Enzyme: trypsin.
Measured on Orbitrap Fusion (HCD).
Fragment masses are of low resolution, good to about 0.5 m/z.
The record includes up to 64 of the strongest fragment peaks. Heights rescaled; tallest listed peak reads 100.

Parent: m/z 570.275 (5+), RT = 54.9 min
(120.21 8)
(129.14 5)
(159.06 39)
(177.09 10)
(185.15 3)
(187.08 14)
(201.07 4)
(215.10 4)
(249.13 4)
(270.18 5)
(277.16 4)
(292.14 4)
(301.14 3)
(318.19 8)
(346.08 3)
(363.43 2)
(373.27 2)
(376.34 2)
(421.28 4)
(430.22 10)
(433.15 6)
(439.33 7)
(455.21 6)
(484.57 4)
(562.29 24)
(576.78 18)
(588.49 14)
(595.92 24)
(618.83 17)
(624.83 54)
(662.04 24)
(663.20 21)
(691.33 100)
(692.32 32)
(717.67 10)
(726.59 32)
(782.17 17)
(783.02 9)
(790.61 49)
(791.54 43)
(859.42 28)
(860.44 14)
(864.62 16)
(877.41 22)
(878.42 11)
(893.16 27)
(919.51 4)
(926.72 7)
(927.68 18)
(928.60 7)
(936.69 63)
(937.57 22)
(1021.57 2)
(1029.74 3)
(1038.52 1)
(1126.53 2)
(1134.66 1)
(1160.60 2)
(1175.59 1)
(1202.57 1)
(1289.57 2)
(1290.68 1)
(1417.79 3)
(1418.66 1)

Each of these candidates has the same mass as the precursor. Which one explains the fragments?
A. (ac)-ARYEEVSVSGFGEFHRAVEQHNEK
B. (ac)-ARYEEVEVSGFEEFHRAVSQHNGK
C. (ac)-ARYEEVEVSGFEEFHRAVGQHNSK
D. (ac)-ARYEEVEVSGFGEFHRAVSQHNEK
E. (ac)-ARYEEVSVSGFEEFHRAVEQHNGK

Candidate E.

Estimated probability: 99%
Marked peaks: 120.21 imm(F) | 129.14 y1-H2O | 187.08 y2-NH3 | 270.18 b2 | 292.14 y5 2+ | 301.14 y3-NH3 | 318.19 y3 | 433.15 b3 | 439.33 b7 2+ | 455.21 y4 | 562.29 b4 | 576.78 y14 3+ | 588.49 y10 2+ | 595.92 y15 3+ | 618.83 y16-H2O 3+ | 624.83 y16 3+ | 662.04 y11 2+ | 691.33 b5 | 692.32 b5 isotope | 717.67 y12-H2O 2+ | 726.59 y12 2+ | 782.17 y13-H2O 2+ | 790.61 b6 or y13 2+ | 859.42 b7-H2O | 860.44 b7-H2O isotope | 864.62 y14 2+ | 877.41 b7 | 878.42 b7 isotope | 893.16 y15 2+ | 927.68 y16-H2O 2+ | 936.69 y16 2+ | 1029.74 y18 2+ | 1038.52 y9 | 1175.59 y10 | 1289.57 y22 2+